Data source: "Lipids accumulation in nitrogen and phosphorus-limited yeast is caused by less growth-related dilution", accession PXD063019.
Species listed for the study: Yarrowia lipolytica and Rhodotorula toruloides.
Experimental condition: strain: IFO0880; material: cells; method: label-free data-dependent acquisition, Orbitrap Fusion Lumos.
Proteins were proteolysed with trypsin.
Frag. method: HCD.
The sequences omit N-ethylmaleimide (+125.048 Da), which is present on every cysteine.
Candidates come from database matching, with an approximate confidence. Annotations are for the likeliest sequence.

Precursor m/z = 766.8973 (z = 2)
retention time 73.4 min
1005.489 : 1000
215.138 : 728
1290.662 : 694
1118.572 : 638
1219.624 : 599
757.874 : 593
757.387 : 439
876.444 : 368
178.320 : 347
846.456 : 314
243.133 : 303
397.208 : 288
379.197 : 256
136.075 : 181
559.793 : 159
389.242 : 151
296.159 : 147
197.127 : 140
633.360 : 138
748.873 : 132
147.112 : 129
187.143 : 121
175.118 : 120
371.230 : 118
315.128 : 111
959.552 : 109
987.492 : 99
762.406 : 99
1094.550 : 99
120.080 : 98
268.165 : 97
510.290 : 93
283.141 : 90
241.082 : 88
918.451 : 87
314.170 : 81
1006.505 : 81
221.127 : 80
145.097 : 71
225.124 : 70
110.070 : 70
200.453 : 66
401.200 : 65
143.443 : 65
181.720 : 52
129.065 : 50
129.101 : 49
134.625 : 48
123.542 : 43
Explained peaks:
ion	m/z
y1+ +K	147.112
y3+ +EL	389.242
y5+ +MI	633.360
y6+ +E	762.406
y7+ +N	876.444
y8+ +E	1005.489
y9+ +L	1118.572
y9++	559.793
y10+ +T	1219.624
y11+ +A	1290.662
b2+ +EI	243.133
b3+ +A	314.170
y1-H2O+	129.101
y3-H2O+	371.230
y8-H2O+	987.492
b2-H2O+	225.124
b3-H2O+	296.159
b4-H2O+	397.208
b5-H2O+	510.290
a2+	215.138
Candidate: EIATLENEMIELK - 0.99
Cleavages seen: 9 of 12; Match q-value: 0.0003; Observed mass: 1531.780 Da